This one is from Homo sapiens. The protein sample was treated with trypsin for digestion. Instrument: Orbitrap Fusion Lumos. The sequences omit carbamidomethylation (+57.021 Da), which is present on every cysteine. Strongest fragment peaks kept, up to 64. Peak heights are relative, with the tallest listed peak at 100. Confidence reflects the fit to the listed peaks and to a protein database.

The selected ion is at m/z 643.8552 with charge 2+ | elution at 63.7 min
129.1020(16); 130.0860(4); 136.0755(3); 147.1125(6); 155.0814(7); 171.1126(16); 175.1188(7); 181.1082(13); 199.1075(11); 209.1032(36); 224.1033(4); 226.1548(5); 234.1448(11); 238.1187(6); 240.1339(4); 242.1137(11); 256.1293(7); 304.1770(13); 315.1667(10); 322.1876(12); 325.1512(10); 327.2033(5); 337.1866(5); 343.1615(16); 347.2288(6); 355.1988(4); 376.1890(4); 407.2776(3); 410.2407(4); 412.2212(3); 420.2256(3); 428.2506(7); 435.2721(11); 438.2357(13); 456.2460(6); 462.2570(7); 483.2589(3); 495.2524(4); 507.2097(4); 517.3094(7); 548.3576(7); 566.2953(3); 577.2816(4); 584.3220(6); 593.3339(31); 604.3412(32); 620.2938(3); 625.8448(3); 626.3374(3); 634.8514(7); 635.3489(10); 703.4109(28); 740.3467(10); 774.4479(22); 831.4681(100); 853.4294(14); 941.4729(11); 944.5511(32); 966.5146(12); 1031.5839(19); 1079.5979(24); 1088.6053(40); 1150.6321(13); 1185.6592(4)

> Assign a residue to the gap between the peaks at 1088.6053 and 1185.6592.
The two peaks differ by 97.0539; this matches proline (P), residue mass 97.0528.

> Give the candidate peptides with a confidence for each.
- TPGSLGAVSSALAR (0.99)

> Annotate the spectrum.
{"155.08": "int(PG)", "171.11": "a2", "175.12": "y1", "199.11": "b2", "224.10": "int(PGS-H2O)", "238.12": "b3-H2O", "242.11": "int(PGS)", "256.13": "b3", "315.17": "a4", "325.15": "b4-H2O", "343.16": "b4", "355.20": "int(PGSL)", "412.22": "int(PGSLG)", "428.25": "a5", "438.24": "b5-H2O", "456.25": "b5", "483.26": "int(PGSLGA)", "495.25": "b6-H2O", "517.31": "y5", "566.30": "b7-H2O", "584.32": "y13-H2O++", "593.33": "y13++", "604.34": "y6", "634.85": "p-H2O++", "635.35": "p-NH3++", "703.41": "y7", "774.45": "y8", "831.47": "y9", "944.55": "y10", "1031.58": "y11", "1088.61": "y12", "1185.66": "y13"}
Probable co-eluting peptide: HALIIYDDLSK [z=2] - y1 147.11, b2 209.10, y2 234.14, b3 322.19, y3 347.23, b4 435.27, y4 462.26, b5 548.36, y5 577.28, y6 740.35, y7 853.43, b8 941.47, y8 966.51, y9 1079.60, y10 1150.63